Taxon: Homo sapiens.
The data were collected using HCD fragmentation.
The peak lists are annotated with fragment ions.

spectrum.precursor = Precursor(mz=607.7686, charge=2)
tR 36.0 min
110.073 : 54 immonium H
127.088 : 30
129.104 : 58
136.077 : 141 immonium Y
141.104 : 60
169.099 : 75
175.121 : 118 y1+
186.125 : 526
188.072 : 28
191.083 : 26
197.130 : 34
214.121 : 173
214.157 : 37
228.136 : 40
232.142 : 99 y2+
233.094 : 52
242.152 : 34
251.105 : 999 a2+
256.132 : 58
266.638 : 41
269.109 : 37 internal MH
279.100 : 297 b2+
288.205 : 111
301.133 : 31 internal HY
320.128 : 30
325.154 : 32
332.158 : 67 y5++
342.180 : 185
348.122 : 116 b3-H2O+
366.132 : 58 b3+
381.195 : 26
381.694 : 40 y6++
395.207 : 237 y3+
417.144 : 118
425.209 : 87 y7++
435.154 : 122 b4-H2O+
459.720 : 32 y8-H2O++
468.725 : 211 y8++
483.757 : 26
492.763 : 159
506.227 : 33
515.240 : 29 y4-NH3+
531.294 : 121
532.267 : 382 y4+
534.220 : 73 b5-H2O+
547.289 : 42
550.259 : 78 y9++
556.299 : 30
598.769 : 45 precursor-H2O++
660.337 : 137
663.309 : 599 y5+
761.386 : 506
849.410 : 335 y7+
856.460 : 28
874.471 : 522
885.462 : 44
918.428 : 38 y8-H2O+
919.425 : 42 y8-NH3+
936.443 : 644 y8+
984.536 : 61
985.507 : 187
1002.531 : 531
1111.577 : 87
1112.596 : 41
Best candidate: DYSSVMHYGR - high, 99%
Monoisotopic mass: 1213.5186 Da | Protein: Astacin-like metalloendopeptidase (ASTL, Q6HA08) | Residues: 231-240 | Organism: Homo sapiens | Measured neutral mass: 1213.523 Da